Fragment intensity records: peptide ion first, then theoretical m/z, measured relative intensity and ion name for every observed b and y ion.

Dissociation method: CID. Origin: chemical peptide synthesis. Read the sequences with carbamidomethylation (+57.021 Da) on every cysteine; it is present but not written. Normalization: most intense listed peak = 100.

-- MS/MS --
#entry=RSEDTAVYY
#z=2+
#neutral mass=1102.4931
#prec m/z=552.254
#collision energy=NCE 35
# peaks
mz[182.0812]=11.0 y_1
mz[244.1404]=0.3 b_2
mz[295.1324]=1.1 b_5 2+
mz[345.1445]=82.8 y_2
mz[373.1830]=0.5 b_3
mz[380.1852]=3.3 b_7 2+
mz[444.2129]=6.3 y_3
mz[461.7169]=47.3 b_8 2+
mz[488.2100]=2.3 b_4
mz[515.2500]=1.9 y_4
mz[589.2576]=1.2 b_5
mz[616.2977]=0.8 y_5
mz[660.2947]=3.9 b_6
mz[731.3246]=0.6 y_6
mz[759.3632]=100.0 b_7
mz[860.3672]=0.3 y_7
mz[922.4265]=29.2 b_8
mz[947.3993]=0.1 y_8

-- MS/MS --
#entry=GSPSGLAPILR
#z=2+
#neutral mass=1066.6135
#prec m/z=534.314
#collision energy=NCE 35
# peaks
mz[175.1190]=0.3 y_1
mz[242.1135]=0.2 b_3
mz[285.1921]=0.1 y_5 2+
mz[288.2030]=0.4 y_2
mz[329.1456]=2.5 b_4
mz[341.7342]=0.1 y_6 2+
mz[370.2449]=0.4 y_7 2+
mz[386.1670]=1.1 b_5
mz[401.2871]=0.2 y_3
mz[462.2873]=100.0 y_9 2+
mz[498.3398]=5.9 y_4
mz[499.2511]=7.2 b_6
mz[505.8033]=0.8 y_10 2+
mz[569.3770]=10.5 y_5
mz[570.2882]=5.1 b_7
mz[667.3409]=0.2 b_8
mz[682.4610]=2.8 y_6
mz[739.4825]=8.3 y_7
mz[780.4250]=0.3 b_9
mz[826.5145]=1.5 y_8
mz[893.5091]=0.5 b_10
mz[923.5673]=0.7 y_9
mz[1010.5993]=0.1 y_10

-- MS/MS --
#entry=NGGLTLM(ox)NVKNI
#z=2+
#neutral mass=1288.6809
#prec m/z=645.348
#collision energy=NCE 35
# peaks
mz[229.0931]=22.6 b_3
mz[246.1448]=16.2 y_2
mz[342.1772]=23.6 b_4
mz[374.2398]=34.6 y_3
mz[424.2390]=0.5 y_7 2+
mz[443.2249]=8.4 b_5
mz[473.3082]=6.1 y_4
mz[522.7789]=21.4 b_10 2+
mz[531.3048]=22.5 y_9 2+
mz[556.3090]=26.8 b_6
mz[559.8156]=6.0 y_10 2+
mz[579.8004]=100.0 b_11 2+
mz[587.3511]=63.5 y_5
mz[588.3263]=78.5 y_11 2+
mz[703.3444]=26.2 b_7
mz[734.3865]=15.8 y_6
mz[817.3873]=5.5 b_8
mz[847.4706]=17.0 y_7
mz[916.4557]=46.0 b_9
mz[948.5182]=37.7 y_8
mz[1044.5507]=34.4 b_10
mz[1061.6023]=4.7 y_9
mz[1118.6238]=4.2 y_10
mz[1158.5936]=2.3 b_11
mz[1175.6453]=0.7 y_11

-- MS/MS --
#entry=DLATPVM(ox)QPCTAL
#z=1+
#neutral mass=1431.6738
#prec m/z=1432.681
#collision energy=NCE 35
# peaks
mz[401.2031]=0.2 b_4
mz[464.2173]=1.1 y_4
mz[498.2558]=0.7 b_5
mz[561.2701]=33.9 y_5
mz[597.3243]=1.6 b_6
mz[689.3287]=14.1 y_6
mz[744.3597]=3.6 b_7
mz[836.3641]=26.8 y_7
mz[872.4182]=35.5 b_8
mz[935.4325]=1.9 y_8
mz[969.4710]=40.0 b_9
mz[1032.4852]=100.0 y_9
mz[1129.5016]=5.1 b_10
mz[1133.5330]=29.0 y_10
mz[1204.5701]=7.6 y_11
mz[1230.5493]=7.6 b_11
mz[1301.5864]=17.0 b_12
mz[1317.6542]=0.7 y_12

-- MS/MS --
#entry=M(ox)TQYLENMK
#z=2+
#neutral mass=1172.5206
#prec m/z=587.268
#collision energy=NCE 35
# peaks
mz[249.0903]=32.1 b_2
mz[261.1230]=2.5 y_4 2+
mz[278.1533]=7.3 y_2
mz[377.1489]=35.5 b_3
mz[392.1962]=38.7 y_3
mz[399.1967]=0.9 y_6 2+
mz[463.2260]=11.8 y_7 2+
mz[521.2388]=65.9 y_4
mz[540.2123]=29.2 b_4
mz[634.3229]=60.4 y_5
mz[653.2963]=22.7 b_5
mz[782.3389]=23.8 b_6
mz[797.3862]=100.0 y_6
mz[896.3818]=6.1 b_7
mz[925.4448]=70.8 y_7
mz[1026.4924]=11.5 y_8
mz[1027.4224]=18.6 b_8

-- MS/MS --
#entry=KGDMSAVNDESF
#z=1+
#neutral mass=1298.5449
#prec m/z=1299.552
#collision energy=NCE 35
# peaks
mz[382.1609]=0.5 y_3
mz[432.1911]=2.2 b_4
mz[497.1878]=1.2 y_4
mz[519.2231]=5.7 b_5
mz[590.2603]=14.1 b_6
mz[611.2308]=4.4 y_5
mz[689.3287]=48.6 b_7
mz[710.2991]=4.8 y_6
mz[781.3363]=2.6 y_7
mz[803.3716]=18.3 b_8
mz[868.3683]=3.8 y_8
mz[918.3986]=100.0 b_9
mz[999.4088]=14.2 y_9
mz[1047.4412]=51.9 b_10
mz[1114.4358]=1.5 y_10
mz[1134.4731]=52.8 b_11
mz[1171.4572]=11.2 y_11